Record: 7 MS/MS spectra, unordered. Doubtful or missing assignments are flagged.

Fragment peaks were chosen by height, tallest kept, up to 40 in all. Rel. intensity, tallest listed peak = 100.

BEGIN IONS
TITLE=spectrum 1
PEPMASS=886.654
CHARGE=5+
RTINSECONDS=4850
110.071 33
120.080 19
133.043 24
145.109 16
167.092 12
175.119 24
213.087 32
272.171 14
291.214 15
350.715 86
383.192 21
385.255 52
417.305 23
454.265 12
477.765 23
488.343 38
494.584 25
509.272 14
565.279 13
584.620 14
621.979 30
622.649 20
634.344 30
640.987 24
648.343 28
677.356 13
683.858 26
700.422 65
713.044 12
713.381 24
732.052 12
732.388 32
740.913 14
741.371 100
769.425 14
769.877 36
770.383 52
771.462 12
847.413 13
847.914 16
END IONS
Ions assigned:
110.071: Imm-H
133.043: Imm-C(cam)
145.109: intact tag
175.119: y1
213.087: int(PD)
350.715: b4++
383.192: int(PDLG)
385.255: y3
417.305: b1
488.343: b2
494.584: b12+++
565.279: b14+++
621.979: b16+++
648.343: b10++
683.858: b11++
700.422: b4
732.052: y18+++
741.371: b12++
769.425: y12++
771.462: b5
847.413: b14++
847.914: b14++ isotope
Rank 1: (+144.10)-K(+144.10)APDAGGC(+57.02)LHADPDLGVLC(+57.02)PTGC(+57.02)QLQEALLQQE(+57.02)RPIR
Estimated confidence: 0.15
Alternative assignments: (+144.10)-K(+144.10)APDAGGC(+57.02)LHADPDLGVLC(+57.02)PTGC(+57.02)QLQE(+57.02)ALLQQERPIR [0.15]
Positional isomers that this scan does not fully resolve.
Neutral mass: 4428.234 Da

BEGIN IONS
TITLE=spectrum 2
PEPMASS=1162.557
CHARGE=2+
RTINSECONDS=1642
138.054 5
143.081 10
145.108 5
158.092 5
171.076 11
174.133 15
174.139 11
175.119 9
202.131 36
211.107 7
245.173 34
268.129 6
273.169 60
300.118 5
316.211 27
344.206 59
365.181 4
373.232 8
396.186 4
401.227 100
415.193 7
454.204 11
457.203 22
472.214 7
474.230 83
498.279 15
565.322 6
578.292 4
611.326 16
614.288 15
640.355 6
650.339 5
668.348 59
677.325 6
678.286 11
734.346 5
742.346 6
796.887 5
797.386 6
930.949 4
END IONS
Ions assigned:
143.081: int(AA)
145.108: intact tag
158.092: y1-NH3
171.076: int(P(+15.99)G)
174.139: a1
175.119: y1
202.131: b1
211.107: int(PP(+15.99))
245.173: a2
268.129: int(GPP(+15.99))
273.169: b2
300.118: int(P(+15.99)GE)
316.211: a3
344.206: b3
365.181: int(PP(+15.99)GP)
373.232: a4
401.227: b4
457.203: y4-NH3
474.230: y4
498.279: b5
611.326: b6
614.288: y6-CH4SO
640.355: a7
650.339: b7-H2O
668.348: b7
678.286: y6
742.346: y7-CH4SO
Rank 1: (+144.10)-GAAGPP(+15.99)GPP(+15.99)GAAGTP(+15.99)GLQGM(+15.99)P(+15.99)GER
Estimated confidence: 0.30
Alternative assignments: n/a
Neutral mass: 2323.099 Da

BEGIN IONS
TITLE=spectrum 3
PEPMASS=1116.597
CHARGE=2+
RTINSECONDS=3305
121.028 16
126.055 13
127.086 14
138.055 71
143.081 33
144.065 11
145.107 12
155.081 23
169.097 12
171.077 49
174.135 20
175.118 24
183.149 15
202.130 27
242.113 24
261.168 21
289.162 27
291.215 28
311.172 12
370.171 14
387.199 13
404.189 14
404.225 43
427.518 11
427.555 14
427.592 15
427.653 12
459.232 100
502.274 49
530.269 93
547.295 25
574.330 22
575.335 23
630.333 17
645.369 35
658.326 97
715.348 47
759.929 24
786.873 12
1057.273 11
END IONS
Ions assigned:
127.086: int(GP-CO)
143.081: int(P(+15.99)G-CO)
145.107: intact tag
155.081: int(GP)
171.077: int(P(+15.99)G)
174.135: a1
175.118: y1
202.130: b1
242.113: int(P(+15.99)GA)
261.168: a2
289.162: b2
370.171: int(P(+15.99)GAQ)
387.199: y4-NH3
404.225: y4
459.232: b4
502.274: a5
530.269: b5
574.330: y6
630.333: a6
645.369: y7
658.326: b6
715.348: b7
Rank 1: (+144.10)-GSP(+15.99)GAQGPPGAP(+15.99)GPLGIAGITGAR
Estimated confidence: 0.20
Alternative assignments: (+144.10)-GSP(+15.99)GAQGPP(+15.99)GAPGPLGIAGITGAR [0.20]
Positional isomers that this scan does not fully resolve.
Neutral mass: 2231.179 Da

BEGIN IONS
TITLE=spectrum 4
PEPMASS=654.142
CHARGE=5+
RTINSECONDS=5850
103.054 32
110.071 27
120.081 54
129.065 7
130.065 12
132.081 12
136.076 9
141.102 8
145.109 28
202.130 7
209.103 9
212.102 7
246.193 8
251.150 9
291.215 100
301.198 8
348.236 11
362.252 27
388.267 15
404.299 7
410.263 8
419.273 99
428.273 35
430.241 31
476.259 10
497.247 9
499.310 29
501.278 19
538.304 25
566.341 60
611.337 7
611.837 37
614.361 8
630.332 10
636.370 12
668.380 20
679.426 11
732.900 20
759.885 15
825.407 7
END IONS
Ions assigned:
110.071: Imm-H
145.109: intact tag
209.103: int(AH)
212.102: int(PN)
251.150: int(LH)
291.215: y1
410.263: y2-H2O
428.273: y2
430.241: b3
476.259: y7++
499.310: y3
501.278: b4
611.837: y10++
614.361: b5
636.370: y4
668.380: y11++
759.885: b14++
825.407: b15++
Rank 1: (+144.10)-VADALTNAVAHVD(-18.01)DMPNALSALSDLHAHK(+144.10)
Estimated confidence: 0.20
Alternative assignments: (+144.10)-VADALTNAVAHVDD(-18.01)MPNALSALSDLHAHK(+144.10) [0.20]
Positional isomers that this scan does not fully resolve.
Neutral mass: 3265.674 Da

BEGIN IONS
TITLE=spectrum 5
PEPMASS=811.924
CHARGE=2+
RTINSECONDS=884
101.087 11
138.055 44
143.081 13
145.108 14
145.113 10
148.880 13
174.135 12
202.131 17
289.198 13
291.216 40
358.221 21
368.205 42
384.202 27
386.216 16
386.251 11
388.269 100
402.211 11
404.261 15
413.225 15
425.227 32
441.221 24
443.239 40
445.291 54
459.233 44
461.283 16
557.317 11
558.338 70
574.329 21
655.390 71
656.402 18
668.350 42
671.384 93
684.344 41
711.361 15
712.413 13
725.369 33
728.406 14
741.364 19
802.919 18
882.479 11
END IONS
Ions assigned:
174.135: a1
202.131: b1
291.216: y1
358.221: a3
368.205: b3-H2O
386.216: b3
388.269: y2
425.227: b4-H2O
443.239: b4
445.291: y3
558.338: y4
655.390: y5
684.344: b6
711.361: y14++
712.413: y6
741.364: b7
802.919: parent-H2O++
882.479: y8
Rank 1: (+144.10)-GPSGP(+15.99)QGP(+15.99)GGPP(+15.99)GPK(+144.10)
Estimated confidence: 0.30
Alternative assignments: (+144.10)-GP(+15.99)SGPQGP(+15.99)GGPP(+15.99)GPK(+144.10) [0.30]
Positional isomers that this scan does not fully resolve.
Neutral mass: 1621.833 Da

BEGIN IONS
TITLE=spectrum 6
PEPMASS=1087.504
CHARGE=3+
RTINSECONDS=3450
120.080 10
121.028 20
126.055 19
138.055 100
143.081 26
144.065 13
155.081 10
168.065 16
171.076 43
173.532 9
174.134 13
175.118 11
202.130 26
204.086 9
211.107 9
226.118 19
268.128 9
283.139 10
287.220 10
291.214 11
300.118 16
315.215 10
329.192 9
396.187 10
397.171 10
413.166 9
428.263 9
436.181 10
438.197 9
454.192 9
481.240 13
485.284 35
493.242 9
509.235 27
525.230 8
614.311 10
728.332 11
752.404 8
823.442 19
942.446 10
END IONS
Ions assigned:
120.080: Imm-F
174.134: a1
175.118: y1
202.130: b1
268.128: int(P(+15.99)GP)
283.139: int(GPQ)
287.220: a2
300.118: int(P(+15.99)GE)
315.215: b2
329.192: y3
396.187: int(P(+15.99)GPQ)
413.166: int(P(+15.99)P(+15.99)GE)
428.263: b3
438.197: int(P(+15.99)GPP(+15.99)G)
485.284: b4
509.235: int(P(+15.99)GPP(+15.99)GA)
614.311: y6
752.404: b7
823.442: b8
942.446: y10
Rank 1: (+144.10)-GLP(+15.99)GPP(+15.99)GAP(+15.99)GPQGFQGP(+15.99)P(+15.99)GEP(+15.99)GEP(+15.99)GASGPMGPR
Estimated confidence: 0.35
Alternative assignments: n/a
Neutral mass: 3259.490 Da

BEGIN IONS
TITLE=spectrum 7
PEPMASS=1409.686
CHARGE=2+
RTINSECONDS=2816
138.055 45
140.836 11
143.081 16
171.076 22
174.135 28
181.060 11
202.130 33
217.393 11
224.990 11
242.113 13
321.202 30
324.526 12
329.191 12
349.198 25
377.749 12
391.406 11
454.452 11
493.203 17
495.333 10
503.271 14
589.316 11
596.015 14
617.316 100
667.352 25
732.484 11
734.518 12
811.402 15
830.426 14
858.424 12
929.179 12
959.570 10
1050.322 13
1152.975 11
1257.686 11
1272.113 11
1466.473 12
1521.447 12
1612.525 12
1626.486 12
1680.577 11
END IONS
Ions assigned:
143.081: int(P(+15.99)G-CO)
171.076: int(P(+15.99)G)
174.135: a1
202.130: b1
242.113: int(P(+15.99)GA)
321.202: a2
329.191: y3
349.198: b2
503.271: b4
589.316: a5
617.316: b5
667.352: y7
811.402: y9
830.426: a8
858.424: b8
Rank 1: (+144.10)-GFPGNP(+15.99)GAP(+15.99)GSP(+15.99)GPAGQQGAIGSP(+15.99)GPAGPR
Estimated confidence: 0.30
Alternative assignments: n/a
Neutral mass: 2817.357 Da

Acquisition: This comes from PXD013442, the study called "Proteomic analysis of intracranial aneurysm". Sample source (organism): Homo sapiens. Experimental condition: material: brain vessel tissue; groups in itraq mix: control and three intracranial aneurysm subgroups (pooled). Proteins were proteolysed with trypsin. Spectra were acquired by HCD fragmentation; the instrument was LTQ Orbitrap.